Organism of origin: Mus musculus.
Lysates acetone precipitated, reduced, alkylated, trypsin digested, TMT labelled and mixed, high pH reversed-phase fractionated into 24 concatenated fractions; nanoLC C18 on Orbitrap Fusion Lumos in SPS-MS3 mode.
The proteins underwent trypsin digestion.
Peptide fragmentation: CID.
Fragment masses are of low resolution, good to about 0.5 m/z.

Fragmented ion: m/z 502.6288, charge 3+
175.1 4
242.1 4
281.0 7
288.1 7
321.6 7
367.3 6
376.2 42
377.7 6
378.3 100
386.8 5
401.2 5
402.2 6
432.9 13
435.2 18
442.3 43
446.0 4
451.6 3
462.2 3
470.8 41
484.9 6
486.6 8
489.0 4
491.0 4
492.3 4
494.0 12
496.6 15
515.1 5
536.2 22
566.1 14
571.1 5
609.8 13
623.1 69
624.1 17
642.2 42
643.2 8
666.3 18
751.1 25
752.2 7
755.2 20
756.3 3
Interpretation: (tmt)-VIEALQGMFIR - 99%
Chemical formula: C66[13C]4H117N16[15N]O17S; Calculated mass: 1504.8639 Da; Precursor error: +0.5 ppm; Neutral mass: 1504.865 Da
What each peak is: y1 175.1; y2 288.1; y3 435.2; y4 566.1; y5 623.1; y6 751.1; y6^2 376.2; y7^2 432.9; b3 571.1; b4 642.2; b5 755.2; b5^2 378.3; b7^2 470.8; b8^2 536.2; b9^2 609.8; b10^2 666.3; b6^2 or b2 442.3; prec-H2O^3 496.6; y5 isotope 624.1; b4 isotope 643.2; y6 isotope 752.2; b5 isotope 756.3